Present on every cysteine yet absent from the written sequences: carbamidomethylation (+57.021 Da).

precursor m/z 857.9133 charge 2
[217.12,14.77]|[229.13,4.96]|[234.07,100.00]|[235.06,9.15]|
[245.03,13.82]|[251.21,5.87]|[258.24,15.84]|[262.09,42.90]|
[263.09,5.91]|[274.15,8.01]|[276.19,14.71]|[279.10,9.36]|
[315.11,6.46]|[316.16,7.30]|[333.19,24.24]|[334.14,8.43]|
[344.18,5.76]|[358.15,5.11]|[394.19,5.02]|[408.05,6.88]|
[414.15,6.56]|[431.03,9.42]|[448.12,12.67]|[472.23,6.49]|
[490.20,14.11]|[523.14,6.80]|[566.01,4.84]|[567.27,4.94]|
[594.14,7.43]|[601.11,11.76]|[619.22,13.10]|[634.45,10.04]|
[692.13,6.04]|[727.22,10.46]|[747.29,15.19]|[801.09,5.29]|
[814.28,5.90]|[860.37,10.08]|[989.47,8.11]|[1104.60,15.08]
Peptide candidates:
#1 NFADYDEIKETIEK - 99%
Calculated mass: 1713.8097 Da
Error: +1.3 ppm
Matched intensity: 72%
Bonds covered: 11 of 13
Protein: Disulfide bond formation protein D (bdbD, O32218)
Organism: Bacillus subtilis
Precursor neutral mass: 1713.812 Da
Peak labels: 234.07 is a2, 245.03 is b2-17, 262.09 is b2, 276.19 is y2, 315.11 is b3-18, 316.16 is b3-17, 333.19 is b3, 431.03 is b4-17 or y7(2+), 448.12 is b4, 472.23 is y4-18, 490.20 is y4, 594.14 is b5-17, 601.11 is y5-18, 619.22 is y5, 634.45 is y10(2+), 727.22 is y12(2+), 747.29 is y6, 801.09 is y13(2+), 860.37 is y7, 989.47 is y8, 1104.60 is y9

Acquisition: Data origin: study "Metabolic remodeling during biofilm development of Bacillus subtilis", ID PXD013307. Organism of origin: Bacillus subtilis subsp. subtilis NCIB 3610 = ATCC 6051 = DSM 10. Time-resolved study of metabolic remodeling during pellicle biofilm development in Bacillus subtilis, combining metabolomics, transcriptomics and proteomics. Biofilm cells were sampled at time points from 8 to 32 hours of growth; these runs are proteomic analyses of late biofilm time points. Conditions of this sample: strain: NCIB 3610; material: pellicle biofilm cells; time: 32 h. The peptides come from proteins digested with trypsin. Peptide fragmentation: HCD. Fragment tolerance: 0.5 m/z.